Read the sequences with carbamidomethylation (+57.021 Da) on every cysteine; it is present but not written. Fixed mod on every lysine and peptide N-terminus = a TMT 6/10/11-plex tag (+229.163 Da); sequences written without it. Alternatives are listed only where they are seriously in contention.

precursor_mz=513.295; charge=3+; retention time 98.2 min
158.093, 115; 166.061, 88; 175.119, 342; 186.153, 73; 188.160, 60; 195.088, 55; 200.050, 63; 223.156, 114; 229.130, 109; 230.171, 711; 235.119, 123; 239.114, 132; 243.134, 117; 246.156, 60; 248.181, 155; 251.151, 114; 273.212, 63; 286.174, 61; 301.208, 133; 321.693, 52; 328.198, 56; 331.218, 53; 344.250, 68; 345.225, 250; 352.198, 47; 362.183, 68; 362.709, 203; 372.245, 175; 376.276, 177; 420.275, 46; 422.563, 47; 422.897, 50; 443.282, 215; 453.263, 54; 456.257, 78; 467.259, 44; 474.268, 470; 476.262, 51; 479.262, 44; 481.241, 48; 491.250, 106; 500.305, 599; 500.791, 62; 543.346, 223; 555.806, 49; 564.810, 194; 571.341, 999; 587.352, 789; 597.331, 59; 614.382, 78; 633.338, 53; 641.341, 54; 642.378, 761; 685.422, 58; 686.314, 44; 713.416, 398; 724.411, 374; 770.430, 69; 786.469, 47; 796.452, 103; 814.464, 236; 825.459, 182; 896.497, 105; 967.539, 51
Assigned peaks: 175.119 (y1 +R), 246.156 (y2 +A), 345.225 (y3 +V), 474.268 (y4 +E), 587.352 (y5 +L), 724.411 (y6 +H), 362.709 (y6^2), 825.459 (y7 +T), 896.497 (y8 +A), 967.539 (y9 +A), 301.208 (b1 +A), 372.245 (b2 +A), 443.282 (b3 +A), 500.305 (b4 +G), 571.341 (b5 +A), 642.378 (b6 +A), 713.416 (b7 +A), 814.464 (b8 +T), 476.262 (b9^2 +H), 597.331 (b11^2 +LE), 158.093 (y1-NH3), 229.130 (y2-NH3), 328.198 (y3-NH3), 456.257 (y4-H2O), 796.452 (b8-H2O), 467.259 (b9-H2O^2), 273.212 (a1), 344.250 (a2), 543.346 (a5), 614.382 (a6), 685.422 (a7), 786.469 (a8), 223.156 (HL-CO internal), 239.114 (TH internal), 243.134 (LE internal), 251.151 (HL internal), 352.198 (THL internal), 479.262 (HLEV internal), 481.241 (THLE internal), 230.171 (tag ion)
Possible sequences:
1. AAAGAAATHLEVAR: almost certain
Mods: only the fixed ones | Monoisotopic mass: 1536.8575 Da | Backbone bonds with an ion: 13 of 13 | Protein's organism: Homo sapiens | Order not fixed by the main ion series: none

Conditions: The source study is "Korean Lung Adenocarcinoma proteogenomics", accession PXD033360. Origin (species): Homo sapiens. The sample: material: lung tissue; clinical group: never-smoker lung adenocarcinoma without EGFR or ALK alteration; extract: tryptic peptides, high-pH reversed-phase fraction, global proteome; fraction: 8. Proteins were proteolysed with trypsin. Fragmentation: HCD; instrument: Q Exactive.